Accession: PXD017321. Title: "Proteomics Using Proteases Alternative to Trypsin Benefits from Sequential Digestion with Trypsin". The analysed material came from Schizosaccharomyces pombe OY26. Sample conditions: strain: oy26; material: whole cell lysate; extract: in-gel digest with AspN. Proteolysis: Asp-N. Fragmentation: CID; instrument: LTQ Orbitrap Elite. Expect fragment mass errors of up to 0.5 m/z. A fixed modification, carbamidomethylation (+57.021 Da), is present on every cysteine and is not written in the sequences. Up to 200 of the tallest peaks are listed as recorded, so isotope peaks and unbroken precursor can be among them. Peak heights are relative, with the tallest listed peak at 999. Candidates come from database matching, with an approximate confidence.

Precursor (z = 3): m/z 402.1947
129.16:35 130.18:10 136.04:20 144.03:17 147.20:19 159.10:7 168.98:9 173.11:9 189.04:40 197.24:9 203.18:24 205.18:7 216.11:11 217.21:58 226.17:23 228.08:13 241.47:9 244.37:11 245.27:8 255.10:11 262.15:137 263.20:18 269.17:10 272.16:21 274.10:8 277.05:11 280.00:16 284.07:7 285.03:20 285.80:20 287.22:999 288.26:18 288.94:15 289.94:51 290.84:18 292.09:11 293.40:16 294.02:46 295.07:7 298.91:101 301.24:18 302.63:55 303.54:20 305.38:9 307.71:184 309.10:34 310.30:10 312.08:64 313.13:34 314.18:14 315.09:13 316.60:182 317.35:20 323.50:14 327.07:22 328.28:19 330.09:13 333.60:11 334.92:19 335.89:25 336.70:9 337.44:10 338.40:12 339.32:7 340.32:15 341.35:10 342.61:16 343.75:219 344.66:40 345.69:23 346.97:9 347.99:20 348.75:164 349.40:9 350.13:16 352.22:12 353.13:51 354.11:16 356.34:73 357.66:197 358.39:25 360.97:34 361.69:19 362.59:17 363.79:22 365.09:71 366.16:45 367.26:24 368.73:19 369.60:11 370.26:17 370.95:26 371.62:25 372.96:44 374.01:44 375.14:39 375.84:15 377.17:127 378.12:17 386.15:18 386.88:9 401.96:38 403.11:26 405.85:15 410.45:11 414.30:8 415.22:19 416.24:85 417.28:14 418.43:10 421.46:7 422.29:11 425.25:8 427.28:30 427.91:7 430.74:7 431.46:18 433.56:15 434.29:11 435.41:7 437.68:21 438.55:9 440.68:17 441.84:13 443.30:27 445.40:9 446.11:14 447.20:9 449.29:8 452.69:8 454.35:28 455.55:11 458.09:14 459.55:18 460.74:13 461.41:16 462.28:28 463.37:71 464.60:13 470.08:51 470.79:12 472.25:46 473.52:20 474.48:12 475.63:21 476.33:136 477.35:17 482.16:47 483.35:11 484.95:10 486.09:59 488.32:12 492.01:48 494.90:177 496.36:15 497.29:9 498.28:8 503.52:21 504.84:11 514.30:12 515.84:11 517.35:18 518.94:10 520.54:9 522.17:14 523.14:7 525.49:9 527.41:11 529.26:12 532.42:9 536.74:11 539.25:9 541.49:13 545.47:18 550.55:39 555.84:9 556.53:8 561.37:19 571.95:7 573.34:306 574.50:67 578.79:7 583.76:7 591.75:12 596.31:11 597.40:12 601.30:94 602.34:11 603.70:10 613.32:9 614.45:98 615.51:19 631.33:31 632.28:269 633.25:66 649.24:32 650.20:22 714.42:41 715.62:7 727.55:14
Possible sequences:
* DTKTGEPVDDK (prob. 99%)
PTMs: none; Elemental formula: C49H81N13O22; Theoretical neutral mass: 1203.5619 Da; Precursor mass error: +0.3 ppm; Explained intensity: 38%; Backbone bonds with an ion: 5 of 10; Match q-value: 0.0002; Source protein: Fatty acid synthase subunit alpha (fas2, Q10289); Residues: 1034-1044; Order taken from the database: D1-T2, K3-E6, D10-K11
Peaks accounted for: y5++ = 287.22, y5 = 573.34, b6 = 632.28, b6-H2O++ = 307.71, b6++ = 316.60, y9++ = 494.90, y2 = 262.15, y4 = 476.33, y3 = 377.17, y5 isotope = 574.50, b6 isotope = 633.25, y1-H2O = 129.16, y3 isotope = 378.12, y4 isotope = 477.35